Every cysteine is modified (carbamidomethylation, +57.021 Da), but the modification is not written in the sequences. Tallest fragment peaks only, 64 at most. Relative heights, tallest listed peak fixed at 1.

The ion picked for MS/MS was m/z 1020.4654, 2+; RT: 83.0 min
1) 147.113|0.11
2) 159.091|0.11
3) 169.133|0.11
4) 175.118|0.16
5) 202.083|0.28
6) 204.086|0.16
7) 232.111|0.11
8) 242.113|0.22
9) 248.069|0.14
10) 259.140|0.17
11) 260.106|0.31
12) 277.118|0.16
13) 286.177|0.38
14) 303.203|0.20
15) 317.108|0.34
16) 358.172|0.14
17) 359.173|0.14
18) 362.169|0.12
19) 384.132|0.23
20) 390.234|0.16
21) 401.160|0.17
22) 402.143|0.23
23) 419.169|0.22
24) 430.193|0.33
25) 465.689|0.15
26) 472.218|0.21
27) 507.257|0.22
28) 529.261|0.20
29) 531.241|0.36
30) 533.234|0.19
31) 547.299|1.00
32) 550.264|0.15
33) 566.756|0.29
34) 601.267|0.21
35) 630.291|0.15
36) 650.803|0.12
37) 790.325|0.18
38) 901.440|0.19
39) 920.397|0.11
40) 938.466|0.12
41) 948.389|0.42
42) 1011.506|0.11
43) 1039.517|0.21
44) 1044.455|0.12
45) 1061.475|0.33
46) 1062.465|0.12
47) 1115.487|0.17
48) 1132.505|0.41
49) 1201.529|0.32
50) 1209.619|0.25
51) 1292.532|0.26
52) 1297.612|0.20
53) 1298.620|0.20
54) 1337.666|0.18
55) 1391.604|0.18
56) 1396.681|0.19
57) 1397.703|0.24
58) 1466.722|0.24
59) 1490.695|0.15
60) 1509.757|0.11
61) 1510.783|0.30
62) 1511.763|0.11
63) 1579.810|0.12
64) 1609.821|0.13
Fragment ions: 286.177 -> y2-NH3, 303.203 -> y2, 359.173 -> CVV internal, 390.234 -> y3, 401.160 -> CSK(+43.01)-H2O internal, 419.169 -> CSK(+43.01) internal, 472.218 -> PPYN internal, 533.234 -> y4-NH3, 550.264 -> y4, 630.291 -> PPYNSA internal, 790.325 -> b7, 920.397 -> a9, 948.389 -> b9, 1044.455 -> b10-NH3, 1061.475 -> b10, 1115.487 -> b11-NH3, 1132.505 -> b11, 1292.532 -> b12, 1391.604 -> b13, 1490.695 -> b14
Putative IDs:
1. CPPYNSASALACVVCSK(+43.01)I [fairly high, 90%]
Modifications: carbamylation on K17
Formula: C85H138N24O28S3
Theoretical neutral mass: 2038.9275 Da
Precursor mass error: -5.5 ppm
Matched intensity: 32%
Backbone bonds with an ion: 9 of 17
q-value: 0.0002
Order not fixed by the main ion series: C1-A7, S8-A9, K17-I18

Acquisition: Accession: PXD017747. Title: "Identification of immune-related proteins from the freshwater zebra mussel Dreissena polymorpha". Species of origin: Dreissena polymorpha. The peptides result from digestion with trypsin. The mass spectrometer used for acquisition was Q Exactive HF.